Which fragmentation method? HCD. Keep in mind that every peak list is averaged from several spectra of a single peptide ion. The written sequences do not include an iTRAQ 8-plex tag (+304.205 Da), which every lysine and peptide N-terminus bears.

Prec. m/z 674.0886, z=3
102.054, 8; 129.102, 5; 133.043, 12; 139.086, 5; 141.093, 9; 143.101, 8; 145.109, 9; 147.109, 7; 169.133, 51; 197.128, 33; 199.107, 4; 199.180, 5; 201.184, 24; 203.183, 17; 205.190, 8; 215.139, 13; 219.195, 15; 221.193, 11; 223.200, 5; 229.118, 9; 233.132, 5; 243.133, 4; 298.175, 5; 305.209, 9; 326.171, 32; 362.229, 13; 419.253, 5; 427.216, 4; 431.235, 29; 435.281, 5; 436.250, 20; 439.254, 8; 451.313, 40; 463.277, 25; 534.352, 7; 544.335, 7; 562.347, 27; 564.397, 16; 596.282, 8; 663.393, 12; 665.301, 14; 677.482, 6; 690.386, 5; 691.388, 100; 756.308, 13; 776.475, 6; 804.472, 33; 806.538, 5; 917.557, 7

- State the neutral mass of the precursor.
  With 1.00728 as the proton mass, (m/z − 1.00728) × 3 = 2019.244 Da.

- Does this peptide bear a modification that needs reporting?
  None.

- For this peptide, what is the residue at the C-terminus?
  K = lysine.

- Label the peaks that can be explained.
  691.388 = b4; 169.133 = internal-PV-CO; 451.313 = y1; 197.128 = internal-PV; 804.472 = b5; 326.171 = internal-PVE; 562.347 = b3; 463.277 = b2; 564.397 = y2; 362.229 = b1; 215.139 = internal-IT; 663.393 = a4; 229.118 = internal-VE; 305.209 = intact tag; 439.254 = internal-PVEL; 102.054 = imm(E); 534.352 = a3; 917.557 = b6; 544.335 = b3-H2O; 776.475 = a5; 677.482 = y3; 298.175 = internal-TPV; 435.281 = a2; 199.107 = internal-TP; 427.216 = internal-TPVE; 243.133 = internal-EI

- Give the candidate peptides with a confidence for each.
  - GTVEIITPVELIK [0.99]

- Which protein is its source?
  Large ribosomal subunit protein uL10z (RPP0A, O04204), residues 153 to 165; number of other genes with the same peptide: 2.

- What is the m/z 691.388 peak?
  The signal at m/z 691.388 is annotated b4: the first 4 residues (GTVE), charge 1+.

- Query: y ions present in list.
  y1, y2 and y3.

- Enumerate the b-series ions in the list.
  b1, b2, b3, b4, b5 and b6.